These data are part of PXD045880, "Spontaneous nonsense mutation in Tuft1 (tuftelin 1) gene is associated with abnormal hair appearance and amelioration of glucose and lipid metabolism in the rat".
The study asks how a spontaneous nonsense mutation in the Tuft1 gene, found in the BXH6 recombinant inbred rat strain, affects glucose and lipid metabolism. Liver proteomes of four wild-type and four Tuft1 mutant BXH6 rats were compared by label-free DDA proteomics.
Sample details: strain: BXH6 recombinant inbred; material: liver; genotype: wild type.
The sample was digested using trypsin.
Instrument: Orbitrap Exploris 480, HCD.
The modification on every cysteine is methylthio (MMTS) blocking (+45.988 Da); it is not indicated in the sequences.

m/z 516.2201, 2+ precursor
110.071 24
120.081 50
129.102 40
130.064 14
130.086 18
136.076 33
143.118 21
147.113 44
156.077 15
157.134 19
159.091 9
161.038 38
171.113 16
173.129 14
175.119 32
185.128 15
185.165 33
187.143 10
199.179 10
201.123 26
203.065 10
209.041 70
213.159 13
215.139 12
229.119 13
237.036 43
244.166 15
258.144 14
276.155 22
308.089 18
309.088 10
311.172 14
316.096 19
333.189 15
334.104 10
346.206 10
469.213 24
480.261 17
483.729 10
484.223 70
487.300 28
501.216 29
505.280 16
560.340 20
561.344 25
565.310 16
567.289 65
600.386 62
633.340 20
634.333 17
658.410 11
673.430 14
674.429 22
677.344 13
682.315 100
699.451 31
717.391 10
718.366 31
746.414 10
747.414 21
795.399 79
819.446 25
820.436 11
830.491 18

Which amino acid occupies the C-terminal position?
R (arginine).

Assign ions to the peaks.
[(175.119, "y1 +R"), (333.189, "y3 +AS"), (480.261, "y4 +F"), (567.289, "y5 +S"), (682.315, "y6 +D"), (795.399, "y7 +L"), (237.036, "b2 +SC"), (209.041, "a2"), (120.081, "imm F")]

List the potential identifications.
SCLDSFASR
Match confidence: 99%

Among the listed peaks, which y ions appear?
y1, y3, y4, y5, y6 and y7.

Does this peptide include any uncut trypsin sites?
No, none.